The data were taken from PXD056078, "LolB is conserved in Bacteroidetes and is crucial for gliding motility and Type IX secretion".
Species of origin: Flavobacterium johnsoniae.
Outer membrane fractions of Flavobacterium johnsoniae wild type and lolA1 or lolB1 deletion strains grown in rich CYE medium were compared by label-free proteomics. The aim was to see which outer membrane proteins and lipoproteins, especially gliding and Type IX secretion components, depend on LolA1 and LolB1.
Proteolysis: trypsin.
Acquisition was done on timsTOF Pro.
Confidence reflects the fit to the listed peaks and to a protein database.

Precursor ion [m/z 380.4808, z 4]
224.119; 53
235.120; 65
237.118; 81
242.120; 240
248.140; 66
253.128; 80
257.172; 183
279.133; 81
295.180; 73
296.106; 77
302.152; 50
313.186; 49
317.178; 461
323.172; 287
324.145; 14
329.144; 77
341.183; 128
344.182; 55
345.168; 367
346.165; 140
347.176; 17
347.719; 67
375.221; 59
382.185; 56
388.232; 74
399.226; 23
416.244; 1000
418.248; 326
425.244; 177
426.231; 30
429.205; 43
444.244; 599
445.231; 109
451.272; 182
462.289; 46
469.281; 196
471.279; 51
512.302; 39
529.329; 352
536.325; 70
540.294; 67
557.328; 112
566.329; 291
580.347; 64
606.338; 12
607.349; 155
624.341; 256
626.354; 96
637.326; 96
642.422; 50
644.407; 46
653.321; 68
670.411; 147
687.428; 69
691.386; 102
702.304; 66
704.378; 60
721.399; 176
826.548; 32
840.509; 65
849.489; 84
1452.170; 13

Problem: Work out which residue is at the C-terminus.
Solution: Histidine (H)

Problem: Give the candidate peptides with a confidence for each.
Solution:
#1 RGMVIIKPGSVKPH | 99%

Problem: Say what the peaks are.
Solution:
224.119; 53 ?
235.120; 65 ?
237.118; 81 ?
242.120; 240 ?
248.140; 66 ?
253.128; 80 y2
257.172; 183 ?
279.133; 81 ?
295.180; 73 ?
296.106; 77 ?
302.152; 50 ?
313.186; 49 ?
317.178; 461 a3
323.172; 287 ?
324.145; 14 ?
329.144; 77 ?
341.183; 128 ?
344.182; 55 ?
345.168; 367 b3
346.165; 140 ?
347.176; 17 ?
347.719; 67 ?
375.221; 59 ?
382.185; 56 ?
388.232; 74 ?
399.226; 23 ?
416.244; 1000 y8-H2O 2+
418.248; 326 ?
425.244; 177 y8 2+
426.231; 30 b4-H2O
429.205; 43 ?
444.244; 599 b4
445.231; 109 ?
451.272; 182 ?
462.289; 46 ?
469.281; 196 ?
471.279; 51 ?
512.302; 39 ?
529.329; 352 y10-H2O 2+
536.325; 70 ?
540.294; 67 b5-NH3
557.328; 112 b5
566.329; 291 PGSVKP internal
580.347; 64 ?
606.338; 12 y6-H2O
607.349; 155 ?
624.341; 256 y6
626.354; 96 ?
637.326; 96 ?
642.422; 50 ?
644.407; 46 ?
653.321; 68 ?
670.411; 147 b6
687.428; 69 ?
691.386; 102 ?
702.304; 66 ?
704.378; 60 y7-NH3
721.399; 176 y7
826.548; 32 ?
840.509; 65 ?
849.489; 84 y8
1452.170; 13 ?

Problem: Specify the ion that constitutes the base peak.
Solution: Ion y8-H2O 2+ is the peak at m/z 416.244: the last 8 residues (KPGSVKPH), charge 2+ after loss of water.